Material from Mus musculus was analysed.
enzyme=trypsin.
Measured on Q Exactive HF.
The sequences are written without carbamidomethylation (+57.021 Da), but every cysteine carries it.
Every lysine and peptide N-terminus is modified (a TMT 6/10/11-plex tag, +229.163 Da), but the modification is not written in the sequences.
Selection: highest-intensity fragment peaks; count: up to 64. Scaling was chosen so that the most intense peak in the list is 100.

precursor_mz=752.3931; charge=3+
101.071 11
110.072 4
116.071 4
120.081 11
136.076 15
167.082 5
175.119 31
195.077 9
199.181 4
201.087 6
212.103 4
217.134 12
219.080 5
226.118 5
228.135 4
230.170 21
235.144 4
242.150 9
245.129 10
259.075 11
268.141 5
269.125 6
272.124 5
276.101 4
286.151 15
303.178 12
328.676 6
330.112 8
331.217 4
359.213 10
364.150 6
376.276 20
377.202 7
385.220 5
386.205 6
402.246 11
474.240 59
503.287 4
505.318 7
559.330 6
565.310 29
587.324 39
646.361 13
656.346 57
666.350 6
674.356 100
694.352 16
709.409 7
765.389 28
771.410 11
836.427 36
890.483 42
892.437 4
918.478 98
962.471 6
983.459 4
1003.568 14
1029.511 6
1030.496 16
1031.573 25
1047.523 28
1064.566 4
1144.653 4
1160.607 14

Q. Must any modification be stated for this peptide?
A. Yes. To report: oxidation on M10.

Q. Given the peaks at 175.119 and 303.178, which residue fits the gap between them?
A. A difference of 128.059 is observed; it matches glutamine (Q), residue mass 128.059.

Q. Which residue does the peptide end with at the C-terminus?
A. It is arginine (R).

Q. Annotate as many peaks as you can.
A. 175.119 -> y(1) +R, 303.178 -> y(2) +Q, 402.246 -> y(3) +V, 565.310 -> y(4) +Y, 694.352 -> y(5) +E, 765.389 -> y(6) +A, 836.427 -> y(7) +A, 983.459 -> y(8) +M[Oxidation], 359.213 -> b(1) +E, 474.240 -> b(2) +D, 587.324 -> b(3) +L, 674.356 -> b(4) +S, 771.410 -> b(5) +P, 918.478 -> b(6) +F, 1144.653 -> b(8) +II, 286.151 -> y(2)-NH3, 385.220 -> y(3)-NH3, 1047.523 -> y(9)-CH4SO, 1160.607 -> y(10)-CH4SO, 656.346 -> b(4)-H2O, 331.217 -> a(1), 559.330 -> a(3), 646.361 -> a(4), 890.483 -> a(6), 201.087 -> int(AE), 217.134 -> int(PF-CO), 219.080 -> int(M[Oxidation]A), 228.135 -> int(VQ), 242.150 -> int(IQ), 245.129 -> int(PF), 272.124 -> int(AAE), 276.101 -> int(QM[Oxidation]), 364.150 -> int(AEY), 101.071 -> Imm-Q, 120.081 -> Imm-F, 136.076 -> Imm-Y, 230.170 -> whole tag

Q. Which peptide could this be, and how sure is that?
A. EDLSPFIIQM[Oxidation]AAEYVQR
Confidence in the match: 99%
Next best: n/a

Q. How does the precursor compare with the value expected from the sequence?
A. The m/z calculates to 752.3908, so the error is +3.0 ppm.